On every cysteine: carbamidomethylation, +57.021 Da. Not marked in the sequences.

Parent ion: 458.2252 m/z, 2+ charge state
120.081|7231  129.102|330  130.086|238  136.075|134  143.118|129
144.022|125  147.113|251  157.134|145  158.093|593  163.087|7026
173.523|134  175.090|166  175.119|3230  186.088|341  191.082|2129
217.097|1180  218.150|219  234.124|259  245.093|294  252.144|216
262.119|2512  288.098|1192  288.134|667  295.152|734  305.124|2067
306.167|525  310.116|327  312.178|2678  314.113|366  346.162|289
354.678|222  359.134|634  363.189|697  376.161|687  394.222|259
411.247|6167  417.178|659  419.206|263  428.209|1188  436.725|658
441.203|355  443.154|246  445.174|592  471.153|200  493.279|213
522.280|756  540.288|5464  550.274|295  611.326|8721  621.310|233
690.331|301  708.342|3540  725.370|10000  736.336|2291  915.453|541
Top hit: [Carbamyl]-FNAEVHR
Confidence: more likely than not, 80%
Also possible: n/a
Annotated peaks:
120.081|7231 [imm. F]  129.102|330 [?]  130.086|238 [?]  136.075|134 [?]  143.118|129 [?]
144.022|125 [?]  147.113|251 [?]  157.134|145 [?]  158.093|593 [y1-NH3]  163.087|7026 [a1]
173.523|134 [?]  175.090|166 [?]  175.119|3230 [y1]  186.088|341 [internal NA]  191.082|2129 [b1]
217.097|1180 [?]  218.150|219 [?]  234.124|259 [?]  245.093|294 [?]  252.144|216 [?]
262.119|2512 [?]  288.098|1192 [b2-NH3]  288.134|667 [?]  295.152|734 [y2-NH3]  305.124|2067 [b2]
306.167|525 [y5++]  310.116|327 [?]  312.178|2678 [y2]  314.113|366 [?]  346.162|289 [?]
354.678|222 [y6-NH3++]  359.134|634 [b3-NH3]  363.189|697 [y6++]  376.161|687 [b3]  394.222|259 [y3-NH3]
411.247|6167 [y3]  417.178|659 [?]  419.206|263 [?]  428.209|1188 [?]  436.725|658 [?]
441.203|355 [?]  443.154|246 [?]  445.174|592 [?]  471.153|200 [?]  493.279|213 [?]
522.280|756 [y4-H2O]  540.288|5464 [y4]  550.274|295 [?]  611.326|8721 [y5]  621.310|233 [?]
690.331|301 [?]  708.342|3540 [y6-NH3]  725.370|10000 [y6]  736.336|2291 [?]  915.453|541 [?]

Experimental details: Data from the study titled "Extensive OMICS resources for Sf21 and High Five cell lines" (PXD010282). Organisms in this study: Spodoptera frugiperda and Trichoplusia ni. Sample details: strain: High Five; material: cells; extract: tryptic peptides, high pH reversed-phase prefractionated; method: MaxQuant Andromeda peak list, HCD FTMS. Cleaved with trypsin. Note that fragments of known charge are reported as if singly charged.